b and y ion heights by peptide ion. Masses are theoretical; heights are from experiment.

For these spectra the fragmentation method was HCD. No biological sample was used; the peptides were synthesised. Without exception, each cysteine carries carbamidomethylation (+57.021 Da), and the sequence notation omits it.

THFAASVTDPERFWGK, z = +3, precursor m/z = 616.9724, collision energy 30
147.1128 11 y1
204.1343 18 y2
239.1139 100 b2
347.1952 3 y5++
386.1823 33 b3
390.2136 5 y3
457.2194 9 b4
460.2429 91 y7++
517.7563 5 y8++
528.2565 11 b5
537.2820 2 y4
568.2802 8 y9++
615.2885 12 b6
617.8144 11 y10++
661.3304 14 y11++
693.3831 5 y5
696.8489 18 y12++
714.3569 5 b7
730.3519 2 b13++
732.3675 33 y13++
805.9017 71 y14++
822.4257 3 y6
919.4785 56 y7
930.4316 9 b9
1034.5054 12 y8
1135.5531 23 y9
1234.6215 3 y10
1321.6536 3 y11

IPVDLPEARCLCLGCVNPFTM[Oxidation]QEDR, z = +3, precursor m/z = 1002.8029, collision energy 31
175.1190 52 y1
211.1441 51 b2
290.1459 14 y2
310.2125 11 b3
398.1687 5 y6++
419.1885 8 y3
425.2395 100 b4
520.2293 30 y8++
538.3235 22 b5
547.2471 12 y4
576.2975 5 b10++
577.2507 4 y9++
694.2825 8 y5
712.8549 6 b12++
795.3301 13 y6
942.3986 8 y7
1039.4513 66 y8
1121.9949 6 y18++
1151.5878 5 b10
1153.4943 37 y9
1235.0425 29 y20++
1252.5626 7 y10
1291.5846 11 y21++
1349.0980 8 y22++
1398.6322 11 y23++
1416.6448 11 b24++
1424.7025 6 b12
1469.6147 8 y12
1594.8080 5 b14

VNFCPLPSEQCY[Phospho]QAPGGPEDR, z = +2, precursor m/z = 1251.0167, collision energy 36
175.1190 15 y1
214.1186 39 b2
290.1459 6 y2
361.1870 26 b3
516.2413 8 y4
521.2177 6 b4
573.2627 9 y5
618.2704 2 b5
630.2842 9 y6
727.3369 100 y7
731.3545 2 b6
798.3741 18 y8
885.8431 10 y15++
926.4326 9 y9
1169.4623 6 y10
1329.4929 7 y11
1770.6790 8 y15

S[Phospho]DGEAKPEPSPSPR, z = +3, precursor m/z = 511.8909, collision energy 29
175.1190 2 y1
228.6319 27 y4++
272.1717 5 y2
283.0326 3 b2
320.6743 28 y6++
340.0540 1 b3
359.2037 8 y3
433.7220 12 y8++
456.2565 100 y4
497.7694 14 y9++
533.2880 17 y10++
543.2885 24 y5
597.8093 36 y11++
626.3200 33 y12++
640.3413 56 y6
683.8335 12 y13++
769.3839 3 y7
866.4366 53 y8
894.3241 3 b8

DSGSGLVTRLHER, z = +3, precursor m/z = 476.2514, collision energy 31
175.1190 11 y1
203.0663 9 b2
260.0877 1 b3
406.2303 4 y6++
441.2205 2 y3
455.7645 15 y7++
512.3065 6 y8++
540.8173 39 y9++
554.3045 3 y4
584.3333 30 y10++
612.8440 100 y11++
656.3600 10 y12++

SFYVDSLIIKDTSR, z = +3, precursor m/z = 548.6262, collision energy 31
175.1190 4 y1
235.1077 34 b2
303.6639 2 y5++
360.2060 2 y6++
363.1987 13 y3
398.1711 7 b3
416.7480 5 y7++
473.2900 5 y8++
478.2256 13 y4
516.8060 21 y9++
574.3195 52 y10++
606.3206 23 y5
623.8537 58 y11++
705.3854 100 y12++
719.4046 35 y6
778.9196 1 y13++
832.4887 24 y7
945.5728 5 y8
1032.6047 5 y9
1147.6317 14 y10

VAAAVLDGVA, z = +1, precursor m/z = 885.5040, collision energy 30
171.1128 9 b2
189.1234 1 y2
242.1499 34 b3
313.1870 100 b4
412.2554 44 b5
474.2558 5 y5
525.3395 10 b6
640.3665 7 b7
697.3879 21 b8
796.4564 5 b9